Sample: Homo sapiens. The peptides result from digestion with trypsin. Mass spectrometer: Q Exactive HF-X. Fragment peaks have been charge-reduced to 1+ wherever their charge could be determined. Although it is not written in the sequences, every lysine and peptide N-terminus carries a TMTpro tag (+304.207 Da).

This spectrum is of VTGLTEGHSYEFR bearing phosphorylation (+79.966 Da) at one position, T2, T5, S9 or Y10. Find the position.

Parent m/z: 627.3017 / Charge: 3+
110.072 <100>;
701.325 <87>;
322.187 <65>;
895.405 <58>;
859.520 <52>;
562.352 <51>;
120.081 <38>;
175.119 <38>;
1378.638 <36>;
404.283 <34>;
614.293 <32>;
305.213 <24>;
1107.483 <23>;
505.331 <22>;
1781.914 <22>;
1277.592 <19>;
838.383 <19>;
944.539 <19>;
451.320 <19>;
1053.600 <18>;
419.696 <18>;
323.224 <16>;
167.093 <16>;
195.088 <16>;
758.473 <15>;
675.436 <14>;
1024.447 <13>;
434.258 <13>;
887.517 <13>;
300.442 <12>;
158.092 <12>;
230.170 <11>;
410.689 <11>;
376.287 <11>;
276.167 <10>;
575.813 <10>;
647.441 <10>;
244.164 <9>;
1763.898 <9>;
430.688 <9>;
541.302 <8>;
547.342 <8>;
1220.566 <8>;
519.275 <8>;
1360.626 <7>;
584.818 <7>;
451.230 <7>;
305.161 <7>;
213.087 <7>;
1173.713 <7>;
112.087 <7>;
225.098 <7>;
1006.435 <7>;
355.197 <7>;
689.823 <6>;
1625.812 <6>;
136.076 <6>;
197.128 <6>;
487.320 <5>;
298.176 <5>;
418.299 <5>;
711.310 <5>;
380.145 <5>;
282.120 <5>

The residue carrying it is T5: VTGLT(ph)EGHSYEFR. b2 at 505.331, b3 at 562.352 and b4 at 675.436: consistent with T5, not with T2. Ion evidence (y5 at 701.325, y6 at 838.383 and y7 at 895.405) fits T5, not S9. Ion(s) y4 at 614.293, y5 at 701.325 and y7 at 895.405: match for T5, no match for Y10.

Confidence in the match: 99%
Labelled peaks: 110.07 = imm(H) | 112.09 = imm(R-NH3) | 120.08 = imm(F) | 136.08 = imm(Y) | 158.09 = y1-NH3 | 167.09 = int GH-CO | 175.12 = y1 | 195.09 = int GH | 225.10 = int HS | 282.12 = int GHS | 305.16 = y2-NH3 | 305.21 = tag ion | 322.19 = y2 | 376.29 = a1 | 380.15 = int SYE | 404.28 = b1 | 410.69 = y6-H2O 2+ | 419.70 = y6 2+ | 451.23 = y3 | 487.32 = b2-H2O | 505.33 = b2 | 541.30 = b8-H3PO4 2+ | 562.35 = b3 | 584.82 = b9-H3PO4 2+ | 614.29 = y4 | 647.44 = a4 | 675.44 = b4 | 689.82 = y12-H3PO4 2+ | 701.33 = y5 | 758.47 = b5-H3PO4 | 838.38 = y6 | 887.52 = b6-H3PO4 | 895.41 = y7 | 944.54 = b7-H3PO4 | 1006.44 = y8-H2O | 1024.45 = y8 | 1107.48 = y9-H3PO4 | 1220.57 = y10-H3PO4 | 1277.59 = y11-H3PO4 | 1378.64 = y12-H3PO4